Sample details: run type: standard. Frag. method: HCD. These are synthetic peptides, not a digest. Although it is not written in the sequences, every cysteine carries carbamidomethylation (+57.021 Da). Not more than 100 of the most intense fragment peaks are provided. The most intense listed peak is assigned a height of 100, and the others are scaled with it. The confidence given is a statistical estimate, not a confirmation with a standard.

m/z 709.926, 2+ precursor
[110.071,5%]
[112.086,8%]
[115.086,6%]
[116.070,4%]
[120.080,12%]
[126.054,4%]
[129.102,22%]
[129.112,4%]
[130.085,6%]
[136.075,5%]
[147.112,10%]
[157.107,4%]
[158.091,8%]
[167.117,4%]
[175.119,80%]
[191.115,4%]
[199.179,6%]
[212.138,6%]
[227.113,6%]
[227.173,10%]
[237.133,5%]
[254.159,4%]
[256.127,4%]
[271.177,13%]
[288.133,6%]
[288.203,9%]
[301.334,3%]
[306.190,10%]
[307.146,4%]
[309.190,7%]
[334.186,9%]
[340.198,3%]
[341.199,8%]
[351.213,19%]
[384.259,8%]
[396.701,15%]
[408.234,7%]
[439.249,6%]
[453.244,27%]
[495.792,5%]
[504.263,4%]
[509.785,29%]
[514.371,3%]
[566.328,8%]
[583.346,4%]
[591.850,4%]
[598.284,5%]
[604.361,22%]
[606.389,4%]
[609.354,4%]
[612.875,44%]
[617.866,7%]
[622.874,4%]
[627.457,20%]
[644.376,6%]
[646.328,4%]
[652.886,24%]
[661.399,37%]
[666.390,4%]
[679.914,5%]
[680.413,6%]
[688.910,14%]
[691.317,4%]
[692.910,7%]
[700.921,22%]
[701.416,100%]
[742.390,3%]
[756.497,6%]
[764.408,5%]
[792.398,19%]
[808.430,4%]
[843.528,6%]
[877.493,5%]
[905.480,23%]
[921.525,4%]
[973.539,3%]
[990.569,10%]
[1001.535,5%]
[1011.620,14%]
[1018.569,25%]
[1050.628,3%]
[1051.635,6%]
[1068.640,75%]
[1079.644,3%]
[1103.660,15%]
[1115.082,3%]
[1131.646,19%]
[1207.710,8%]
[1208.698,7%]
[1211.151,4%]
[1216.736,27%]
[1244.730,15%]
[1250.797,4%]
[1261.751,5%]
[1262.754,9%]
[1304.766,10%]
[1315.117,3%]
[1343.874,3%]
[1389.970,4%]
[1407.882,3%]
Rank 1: PPRGPASELLLLR
Est. probability: 99%
Calculated monoisotopic mass: 1417.8405 Da
Bond coverage: 11 of 12
Residues the ladder does not order: P5-A6
Annotated peaks: precursor-NH3++ (701.416), y1 (175.119), y10 (1068.640), y11++ (612.875), y12++ (661.399), b10++ (509.785), b9++ (453.244), a12 (1216.736), b10 (1018.569), y12-NH3++ (652.886), b9 (905.480), precursor-H2O++ (700.921), y11-NH3++ (604.361), y5 (627.457), b3 (351.213), b11 (1131.646), b8 (792.398), a11 (1103.660), b12 (1244.730), b8++ (396.701), y9 (1011.620), y2-NH3 (271.177), int LL (227.173), a10 (990.569), y12-NH3 (1304.766), b3-NH3 (334.186), y2 (288.203), y11-NH3 (1207.710), b11++ (566.328), y3-NH3 (384.259), Imm-R-NH3 (112.086), y1-NH3 (158.091), b4 (408.234), y6 (756.497), y7 (843.528), int LL-CO (199.179), b10-NH3 (1001.535), a9 (877.493), a8 (764.408), b7-NH3 (646.328), a2 (167.117), y1-H2O (157.107), Imm-R (129.112), int PR (254.159), b12++ (622.874), int PAS (256.127), y4 (514.371), y10-H2O (1050.628)